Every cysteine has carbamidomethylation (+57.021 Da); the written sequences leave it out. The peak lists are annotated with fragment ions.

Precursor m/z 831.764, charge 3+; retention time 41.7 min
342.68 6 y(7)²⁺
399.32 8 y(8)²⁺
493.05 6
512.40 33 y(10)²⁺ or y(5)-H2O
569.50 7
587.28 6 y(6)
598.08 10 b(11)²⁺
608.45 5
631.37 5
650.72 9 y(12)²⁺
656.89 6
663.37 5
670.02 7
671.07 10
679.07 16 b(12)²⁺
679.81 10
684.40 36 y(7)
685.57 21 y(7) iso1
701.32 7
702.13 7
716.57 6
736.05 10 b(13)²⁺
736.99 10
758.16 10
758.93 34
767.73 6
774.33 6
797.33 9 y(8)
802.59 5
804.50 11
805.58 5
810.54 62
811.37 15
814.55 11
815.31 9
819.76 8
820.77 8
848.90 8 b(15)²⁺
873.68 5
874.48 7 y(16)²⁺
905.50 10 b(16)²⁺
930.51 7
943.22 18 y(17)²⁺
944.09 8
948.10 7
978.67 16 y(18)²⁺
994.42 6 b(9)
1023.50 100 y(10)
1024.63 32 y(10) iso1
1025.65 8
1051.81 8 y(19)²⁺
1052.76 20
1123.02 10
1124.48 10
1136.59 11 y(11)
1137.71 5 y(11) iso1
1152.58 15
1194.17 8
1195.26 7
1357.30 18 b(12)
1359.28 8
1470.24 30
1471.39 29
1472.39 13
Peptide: GYGIM(+15.99)AHTFEAYLPELPGKIGGR
Match confidence: almost certain, 99%
Not ruled out: -
Elemental formula: C114H173N29O32S
Backbone bonds with an ion: 11 of 22
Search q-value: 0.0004
Protein: Large ribosomal subunit assembly factor BipA (bipA, A0A2T5IRC9)
Location: 465-487
Species: Trichococcus patagoniensis
Measured neutral mass: 2492.270 Da

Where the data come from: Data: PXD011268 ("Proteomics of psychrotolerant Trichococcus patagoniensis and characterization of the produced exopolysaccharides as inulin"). The sample under study is from Trichococcus patagoniensis. Sample conditions: strain: DSM 18806T; material: cells; treatment: growth at 30 °C; extract: French press lysate, in-gel tryptic digest; fraction: gel slice a. Digestion was done with trypsin. Mass spectrometer LTQ Orbitrap, fragmentation CID. The fragment scans are low resolution (about ±0.5 m/z).